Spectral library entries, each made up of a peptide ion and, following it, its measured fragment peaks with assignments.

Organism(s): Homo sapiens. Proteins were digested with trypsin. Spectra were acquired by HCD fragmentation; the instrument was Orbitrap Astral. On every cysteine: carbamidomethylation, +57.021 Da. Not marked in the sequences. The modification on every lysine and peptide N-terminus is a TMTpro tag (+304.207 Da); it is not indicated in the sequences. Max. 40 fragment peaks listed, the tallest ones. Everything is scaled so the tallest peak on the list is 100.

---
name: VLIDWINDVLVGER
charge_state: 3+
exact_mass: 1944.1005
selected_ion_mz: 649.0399
msms:
- [115.0874, 17]
- [159.0914, 85, "immonium W"]
- [274.1192, 18]
- [329.1859, 30]
- [361.1873, 28, "y3"]
- [369.1946, 17]
- [400.7239, 18]
- [404.2826, 30, "b1"]
- [418.2971, 20]
- [434.2776, 23]
- [448.1985, 22]
- [486.2180, 19]
- [487.2450, 40]
- [517.3607, 35, "b2"]
- [521.8243, 22]
- [533.7338, 19]
- [573.3331, 100, "y5"]
- [577.3511, 27]
- [582.3289, 29]
- [605.3611, 19]
- [621.3203, 17]
- [624.3314, 16]
- [630.4487, 30, "b3"]
- [637.3717, 16]
- [661.3781, 20]
- [672.4128, 27, "y6"]
- [712.9523, 32]
- [720.4202, 20]
- [729.8709, 41]
- [745.4891, 89, "b4"]
- [787.4237, 15, "y7"]
- [885.4780, 21]
- [901.4699, 77, "y8"]
- [902.4453, 17]
- [903.5612, 41, "a5"]
- [931.5624, 21, "b5"]
- [943.6422, 29]
- [1071.0338, 33]
- [1085.4100, 16]
- [1129.7023, 16]
Chance of being right: 99%

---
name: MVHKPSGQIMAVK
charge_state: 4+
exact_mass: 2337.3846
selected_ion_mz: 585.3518
msms:
- [110.0709, 48, "immonium H"]
- [166.0602, 9]
- [175.1189, 11]
- [209.1384, 8, "VH-CO internal"]
- [223.1553, 13]
- [237.1340, 6, "VH internal"]
- [251.1507, 16]
- [259.1401, 7]
- [277.1269, 7]
- [294.1551, 48]
- [352.1610, 10]
- [370.1695, 8, "PSGQ internal"]
- [388.2874, 20]
- [433.9326, 9]
- [436.2555, 10, "b1"]
- [451.3200, 39, "y1"]
- [454.9402, 7]
- [482.6225, 7]
- [491.6174, 19]
- [491.9540, 32, "b8+++"]
- [507.2451, 14]
- [520.3139, 6]
- [529.6434, 17, "b9+++"]
- [535.3199, 19, "b2"]
- [538.8445, 7]
- [550.3877, 17, "y2"]
- [552.8417, 85, "b4++"]
- [563.7874, 11]
- [574.2968, 8]
- [620.6948, 9]
- [621.4250, 17, "y3"]
- [662.3224, 100]
- [664.6924, 6]
- [672.3860, 7, "b3"]
- [673.3923, 12, "b7++"]
- [729.0283, 8]
- [737.4227, 7, "b8++"]
- [752.4601, 20, "y4"]
- [777.3521, 25]
- [876.4211, 30]
Chance of being right: 99%

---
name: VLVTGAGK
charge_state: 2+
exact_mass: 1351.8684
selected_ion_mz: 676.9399
msms:
- [230.1696, 25]
- [232.1767, 9]
- [233.1795, 18]
- [272.1717, 3]
- [305.2145, 39, "tag ion"]
- [329.2364, 3]
- [376.2878, 45, "a1"]
- [388.2869, 5]
- [404.2825, 100, "b1"]
- [407.2363, 3]
- [451.3193, 17, "y1"]
- [489.3705, 7, "a2"]
- [508.3405, 30, "y2"]
- [517.3665, 85, "b2"]
- [577.3115, 4]
- [579.3774, 18, "y3"]
- [588.4409, 10, "a3"]
- [616.4334, 56, "b3"]
- [636.4008, 39, "y4"]
- [654.9346, 5]
- [693.4201, 3]
- [699.4735, 4, "b4-H2O"]
- [717.4802, 18, "b4"]
- [737.4459, 52, "y5"]
- [748.4575, 3]
- [774.5033, 9, "b5"]
- [778.7253, 7]
- [836.5102, 28, "y6"]
- [845.5419, 23, "b6"]
- [902.5665, 5, "b7"]
- [920.5728, 4]
- [949.5993, 44, "y7"]
- [1048.6887, 7]
- [1120.7041, 4]
- [1190.7433, 10]
- [1191.7395, 28]
- [1192.7368, 39]
- [1195.7446, 12]
- [1196.7555, 12]
- [1197.7509, 37]
Chance of being right: 99%